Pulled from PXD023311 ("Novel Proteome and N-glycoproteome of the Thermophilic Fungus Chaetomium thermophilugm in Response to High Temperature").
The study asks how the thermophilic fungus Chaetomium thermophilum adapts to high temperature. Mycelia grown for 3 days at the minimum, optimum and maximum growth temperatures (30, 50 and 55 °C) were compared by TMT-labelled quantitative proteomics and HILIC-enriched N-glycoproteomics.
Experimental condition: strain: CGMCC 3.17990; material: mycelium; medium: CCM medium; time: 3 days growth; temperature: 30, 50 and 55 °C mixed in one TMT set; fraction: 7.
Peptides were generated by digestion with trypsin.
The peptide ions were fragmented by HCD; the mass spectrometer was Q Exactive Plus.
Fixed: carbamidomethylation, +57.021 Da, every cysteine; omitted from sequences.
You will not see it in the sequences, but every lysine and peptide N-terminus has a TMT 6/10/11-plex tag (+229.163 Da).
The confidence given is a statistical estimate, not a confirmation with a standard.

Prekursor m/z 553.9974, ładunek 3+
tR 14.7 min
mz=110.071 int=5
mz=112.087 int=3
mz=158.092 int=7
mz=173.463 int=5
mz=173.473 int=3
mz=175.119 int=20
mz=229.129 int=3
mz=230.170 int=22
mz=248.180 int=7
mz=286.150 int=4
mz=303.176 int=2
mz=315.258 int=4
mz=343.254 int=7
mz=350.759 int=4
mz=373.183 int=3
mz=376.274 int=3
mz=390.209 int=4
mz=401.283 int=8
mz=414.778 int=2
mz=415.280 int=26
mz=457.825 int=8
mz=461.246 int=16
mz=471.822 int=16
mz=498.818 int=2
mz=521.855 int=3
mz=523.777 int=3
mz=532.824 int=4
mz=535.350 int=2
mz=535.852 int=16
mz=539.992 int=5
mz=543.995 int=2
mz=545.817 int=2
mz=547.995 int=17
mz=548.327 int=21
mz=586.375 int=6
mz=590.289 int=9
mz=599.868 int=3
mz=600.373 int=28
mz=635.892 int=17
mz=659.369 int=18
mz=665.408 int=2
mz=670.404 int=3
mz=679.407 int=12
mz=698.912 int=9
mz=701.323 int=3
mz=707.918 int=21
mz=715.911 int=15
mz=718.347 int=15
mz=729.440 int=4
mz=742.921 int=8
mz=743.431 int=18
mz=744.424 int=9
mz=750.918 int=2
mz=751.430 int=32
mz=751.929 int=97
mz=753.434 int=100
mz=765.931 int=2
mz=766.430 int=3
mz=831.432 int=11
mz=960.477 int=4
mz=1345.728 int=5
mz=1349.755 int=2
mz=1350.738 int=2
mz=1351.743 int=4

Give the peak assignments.
175.12 y1
303.18 y3
390.21 y4
461.25 y5
590.29 y6
718.35 y7
831.43 y8
960.48 y9
659.37 y10(2+)
343.25 b1
350.76 b2(2+)
415.28 b3(2+)
471.82 b4(2+)
535.85 b5(2+)
600.37 b6(2+)
635.89 b7(2+)
679.41 b8(2+)
707.92 b9(2+)
743.43 b10(2+)
158.09 y1-NH3
229.13 y2-NH3
286.15 y3-NH3
373.18 y4-NH3
701.32 y7-NH3
670.40 b8-H2O(2+)
698.91 b9-H2O(2+)
315.26 a1
548.00 parent-H2O(3+)
548.33 parent-NH3(3+)
112.09 Imm-R-NH3
230.17 intact tag

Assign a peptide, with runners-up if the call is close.
  IKEIQEASGAR (confidence 99%)